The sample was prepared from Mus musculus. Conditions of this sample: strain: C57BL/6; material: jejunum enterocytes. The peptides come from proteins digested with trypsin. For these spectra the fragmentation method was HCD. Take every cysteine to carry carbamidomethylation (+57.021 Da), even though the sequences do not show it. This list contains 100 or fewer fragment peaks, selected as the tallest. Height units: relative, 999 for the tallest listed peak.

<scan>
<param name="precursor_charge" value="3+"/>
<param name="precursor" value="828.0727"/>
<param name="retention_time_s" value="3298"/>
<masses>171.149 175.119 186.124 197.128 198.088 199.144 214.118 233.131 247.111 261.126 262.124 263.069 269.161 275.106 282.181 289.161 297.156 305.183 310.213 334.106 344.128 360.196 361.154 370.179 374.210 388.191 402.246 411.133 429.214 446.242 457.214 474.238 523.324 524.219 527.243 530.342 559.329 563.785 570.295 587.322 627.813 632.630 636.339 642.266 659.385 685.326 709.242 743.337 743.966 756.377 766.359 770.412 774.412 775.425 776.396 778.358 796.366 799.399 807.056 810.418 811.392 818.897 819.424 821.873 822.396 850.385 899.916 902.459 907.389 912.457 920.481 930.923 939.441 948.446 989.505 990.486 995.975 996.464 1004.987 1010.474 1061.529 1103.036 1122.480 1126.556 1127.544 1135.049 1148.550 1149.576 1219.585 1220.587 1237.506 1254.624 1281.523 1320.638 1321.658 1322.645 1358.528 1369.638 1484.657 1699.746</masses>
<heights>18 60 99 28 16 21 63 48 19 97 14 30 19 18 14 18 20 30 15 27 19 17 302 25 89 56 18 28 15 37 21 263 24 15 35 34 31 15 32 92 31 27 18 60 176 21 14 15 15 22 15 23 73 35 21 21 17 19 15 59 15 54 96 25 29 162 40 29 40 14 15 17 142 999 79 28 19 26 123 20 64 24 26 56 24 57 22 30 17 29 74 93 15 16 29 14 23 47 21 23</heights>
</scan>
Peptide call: NVM[+15.9949]LLPVGSADDGAHSQN[+0.9840]EKLNR, 99%
Theoretical neutral mass: 2481.1918 Da
Precursor error: +1.8 ppm
Intensity explained: 74%
Bonds covered: 20 of 22
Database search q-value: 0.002
Precursor neutral mass: 2481.196 Da
Matched peaks: 175.119 y1 | 186.124 a2 | 197.128 internal-PV | 214.118 b2 | 233.131 internal-M[+15.9949]L-28 | 247.111 internal-VM[+15.9949] | 261.126 internal-M[+15.9949]L | 289.161 y2 | 297.156 b3-64 | 310.213 internal-LPV | 344.128 b3-17 | 360.196 internal-VM[+15.9949]L | 361.154 b3 | 374.210 internal-M[+15.9949]LL | 402.246 y3 | 446.242 a4 | 457.214 b4-17 | 474.238 b4 | 523.324 b5-64 | 527.243 internal-PVGSAD | 530.342 y4 | 559.329 a5 | 563.785 y9(2+) | 570.295 b5-17 | 587.322 b5 | 627.813 y11(2+) | 659.385 y5 | 685.326 y12(2+) | 774.412 y6 | 778.358 y14(2+) | 821.873 y15(2+) | 822.396 precursor-17(3+) | 850.385 y16(2+) | 899.916 y17(2+) | 902.459 y7 | 939.441 y18-18(2+) | 948.446 y18(2+) | 989.505 y8 | 995.975 y19-18(2+) | 996.464 y19-17(2+) | 1004.987 y19(2+) | 1061.529 y20(2+) | 1126.556 y9 | 1135.049 y21(2+) | 1254.624 y11 | 1369.638 y12 | 1484.657 y13 | 1699.746 y16